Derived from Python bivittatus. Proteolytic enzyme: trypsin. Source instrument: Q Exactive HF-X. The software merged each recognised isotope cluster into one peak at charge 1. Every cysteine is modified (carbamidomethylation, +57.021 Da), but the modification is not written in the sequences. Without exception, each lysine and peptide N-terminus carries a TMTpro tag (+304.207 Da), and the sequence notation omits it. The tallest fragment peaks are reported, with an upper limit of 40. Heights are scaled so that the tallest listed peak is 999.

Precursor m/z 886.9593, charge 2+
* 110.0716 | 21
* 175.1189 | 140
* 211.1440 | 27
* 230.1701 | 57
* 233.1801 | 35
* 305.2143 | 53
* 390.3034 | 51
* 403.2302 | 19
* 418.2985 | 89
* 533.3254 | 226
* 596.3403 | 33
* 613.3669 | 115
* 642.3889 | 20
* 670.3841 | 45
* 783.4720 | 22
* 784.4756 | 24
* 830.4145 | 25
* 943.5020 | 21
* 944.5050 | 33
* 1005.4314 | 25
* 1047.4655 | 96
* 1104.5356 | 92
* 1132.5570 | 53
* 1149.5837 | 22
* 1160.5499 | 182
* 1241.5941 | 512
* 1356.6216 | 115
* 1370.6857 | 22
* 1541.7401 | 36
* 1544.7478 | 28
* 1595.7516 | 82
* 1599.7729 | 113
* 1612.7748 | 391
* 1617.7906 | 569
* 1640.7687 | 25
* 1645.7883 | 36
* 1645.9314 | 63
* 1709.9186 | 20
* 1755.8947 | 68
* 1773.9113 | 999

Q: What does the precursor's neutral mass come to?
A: The calculation (m/z − 1.00728) × 2 returns 1771.904 Da.

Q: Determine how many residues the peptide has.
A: Number of residues: 12.

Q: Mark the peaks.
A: {"533.33": "b_2", "1160.55": "b_7", "175.12": "y_1", "613.37": "y_5", "1047.47": "b_6", "418.30": "b_1", "1132.56": "a_7", "305.21": "cleaved tag", "390.30": "a_1", "670.38": "b_3", "596.34": "y_5-NH3", "830.41": "b_4", "1370.69": "b_9", "783.47": "y_7", "943.50": "y_8", "110.07": "imm. H", "642.39": "a_3", "403.23": "y_3"}

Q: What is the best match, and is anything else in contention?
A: LDHCCGLPLVER
Probability correct: 99%

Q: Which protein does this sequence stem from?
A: Serum albumin B-like (LOC112542815, A0A9F5J8J5), residues 26 to 37.